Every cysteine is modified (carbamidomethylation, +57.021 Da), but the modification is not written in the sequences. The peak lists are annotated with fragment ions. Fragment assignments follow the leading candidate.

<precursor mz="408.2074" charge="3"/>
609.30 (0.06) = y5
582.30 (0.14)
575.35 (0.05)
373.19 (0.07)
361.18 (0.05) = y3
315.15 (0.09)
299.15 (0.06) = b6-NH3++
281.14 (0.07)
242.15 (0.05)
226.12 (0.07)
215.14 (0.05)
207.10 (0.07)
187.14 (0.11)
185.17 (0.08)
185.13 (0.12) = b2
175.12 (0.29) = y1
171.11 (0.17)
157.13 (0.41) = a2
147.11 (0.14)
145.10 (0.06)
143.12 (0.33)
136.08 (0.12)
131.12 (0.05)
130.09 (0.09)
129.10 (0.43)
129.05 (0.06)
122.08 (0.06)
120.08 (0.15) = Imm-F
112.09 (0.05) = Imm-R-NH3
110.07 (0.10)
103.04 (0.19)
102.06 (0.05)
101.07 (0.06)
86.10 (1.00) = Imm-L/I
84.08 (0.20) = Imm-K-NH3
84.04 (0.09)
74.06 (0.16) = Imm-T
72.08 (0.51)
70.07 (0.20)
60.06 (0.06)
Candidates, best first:
  ALADKDFTADR (confidence 50%)

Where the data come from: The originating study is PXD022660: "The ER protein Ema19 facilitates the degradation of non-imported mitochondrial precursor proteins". Species in the dataset: Chlamydomonas reinhardtii and Saccharomyces cerevisiae. Proteolysis was carried out with trypsin. Instrument: Q Exactive HF. Multiply charged fragments may be listed at their singly charged m/z, since the data were charge-deconvoluted.